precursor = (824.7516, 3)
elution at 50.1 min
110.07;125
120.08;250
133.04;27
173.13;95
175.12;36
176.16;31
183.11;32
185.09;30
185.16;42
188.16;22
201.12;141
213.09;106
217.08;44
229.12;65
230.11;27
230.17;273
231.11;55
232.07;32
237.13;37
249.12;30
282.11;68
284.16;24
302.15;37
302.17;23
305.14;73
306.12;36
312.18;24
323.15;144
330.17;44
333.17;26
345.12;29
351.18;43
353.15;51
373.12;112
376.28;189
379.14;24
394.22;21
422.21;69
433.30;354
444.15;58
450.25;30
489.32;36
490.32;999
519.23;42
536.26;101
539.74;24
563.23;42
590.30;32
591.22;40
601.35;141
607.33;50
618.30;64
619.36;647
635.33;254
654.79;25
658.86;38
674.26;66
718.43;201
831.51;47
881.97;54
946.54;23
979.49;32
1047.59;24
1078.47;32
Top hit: ANHVNVPDC[Carbamidomethyl]AFTVTDLVEGGK[TMT6plex]
Match confidence: very high
Lower-ranked matches: none close
PTMs: carbamidomethylation on C9 and a TMT 6/10/11-plex tag on K21
Formula: C104[13C]4H171N28[15N]O35S
Calculated mass: 2471.2318 Da
Share of listed intensity explained: 88%
Backbone bonds with an ion: 13 of 20
Source protein: Titin (Ttn, A2ASS6)
Species: Mus musculus
Observed mass: 2471.233 Da
Ions assigned: 490.32 y_3 | 619.36 y_4 | 433.30 y_2 | 230.17 intact tag | 635.33 b_6 | 120.08 immonium F | 718.43 y_5 | 376.28 y_1 | 323.15 b_3 | 201.12 internal TV | 601.35 y_4-18 | 110.07 immonium H | 373.12 internal PDC[Carbamidomethyl] | 213.09 internal PD | 536.26 b_5 | 173.13 internal TV-28 | 305.14 b_3-18 | 422.21 b_4 | 229.12 internal DL | 618.30 b_6-17 | 444.15 internal PDC[Carbamidomethyl]A | 231.11 internal FT-18 | 607.33 a_6 | 831.51 y_6 | 217.08 internal TD | 330.17 internal TDL | 351.18 internal NHV | 519.23 b_5-17 | 591.22 internal PDC[Carbamidomethyl]AF | 237.13 internal HV | 306.12 b_3-17 | 1078.47 b_10 | 232.07 internal C[Carbamidomethyl]A | 183.11 internal TV-18 | 249.12 internal FT | 450.25 internal HVNV | 185.09 internal PD-28 | 133.04 immonium C(cam) | 654.79 b_12-18^2+ | 379.14 internal C[Carbamidomethyl]AF | 284.16 internal TVT-18 | 539.74 b_10^2+ | 1047.59 y_8 | 302.17 internal TVT | 946.54 y_7 | 394.22 a_4

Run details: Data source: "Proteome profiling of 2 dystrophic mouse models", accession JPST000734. Species: Mus musculus. Experimental condition: strain: C57BL/6 background; material: tibialis anterior muscle; health: mixed: healthy and Duchenne muscular dystrophy models; multiplexed genotypes: wild type, mdx, mdx52 (3 mice each); fraction: IEF fraction 55. Proteins were subjected to digestion with trypsin. Note that the data were acquired on Q Exactive with HCD fragmentation.